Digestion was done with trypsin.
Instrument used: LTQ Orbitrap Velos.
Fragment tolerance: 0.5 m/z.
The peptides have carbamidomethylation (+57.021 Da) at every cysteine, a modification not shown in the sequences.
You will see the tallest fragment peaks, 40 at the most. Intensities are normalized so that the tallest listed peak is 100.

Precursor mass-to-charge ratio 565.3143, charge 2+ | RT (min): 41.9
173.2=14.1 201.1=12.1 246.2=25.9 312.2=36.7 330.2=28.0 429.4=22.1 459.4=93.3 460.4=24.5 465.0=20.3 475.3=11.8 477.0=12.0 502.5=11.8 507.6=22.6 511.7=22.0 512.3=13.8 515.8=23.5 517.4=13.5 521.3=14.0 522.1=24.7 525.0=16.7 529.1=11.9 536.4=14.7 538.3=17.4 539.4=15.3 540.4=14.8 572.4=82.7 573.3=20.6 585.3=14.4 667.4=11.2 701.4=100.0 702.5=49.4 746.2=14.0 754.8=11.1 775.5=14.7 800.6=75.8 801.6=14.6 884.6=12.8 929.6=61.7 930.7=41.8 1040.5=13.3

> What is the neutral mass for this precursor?
Taking the proton mass 1.00728 off the m/z and then multiplying by 2 gives 1128.614 Da.

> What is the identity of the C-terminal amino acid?
Residue: arginine (R).

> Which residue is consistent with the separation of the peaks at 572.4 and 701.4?
Gap of 129.0 observed, consistent with residue mass 129.0 for glutamate (E).

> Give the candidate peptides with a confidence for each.
VTEVEINVAR
Est. probability: 99%

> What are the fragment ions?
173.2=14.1[a2] 201.1=12.1[b2] 246.2=25.9[y2] 312.2=36.7[b3-18] 330.2=28.0[b3] 429.4=22.1[b4] 459.4=93.3[y4] 460.4=24.5[y4 13C] 465.0=20.3[?] 475.3=11.8[?] 477.0=12.0[?] 502.5=11.8[?] 507.6=22.6[?] 511.7=22.0[?] 512.3=13.8[?] 515.8=23.5[y9^2+] 517.4=13.5[?] 521.3=14.0[?] 522.1=24.7[?] 525.0=16.7[?] 529.1=11.9[?] 536.4=14.7[?] 538.3=17.4[?] 539.4=15.3[?] 540.4=14.8[?] 572.4=82.7[y5] 573.3=20.6[y5 13C] 585.3=14.4[?] 667.4=11.2[?] 701.4=100.0[y6] 702.5=49.4[y6 13C] 746.2=14.0[?] 754.8=11.1[?] 775.5=14.7[?] 800.6=75.8[y7] 801.6=14.6[y7 13C] 884.6=12.8[b8] 929.6=61.7[y8] 930.7=41.8[y8 13C] 1040.5=13.3[?]

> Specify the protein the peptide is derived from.
Dynein axonemal heavy chain 17 (DNAH17, A0A8V1ALF6), residues 3629 to 3638.

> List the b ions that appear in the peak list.
b2, b3, b4 and b8.

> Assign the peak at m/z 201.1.
At m/z 201.1: b2, corresponding to the first 2 residues (VT), charge 1+.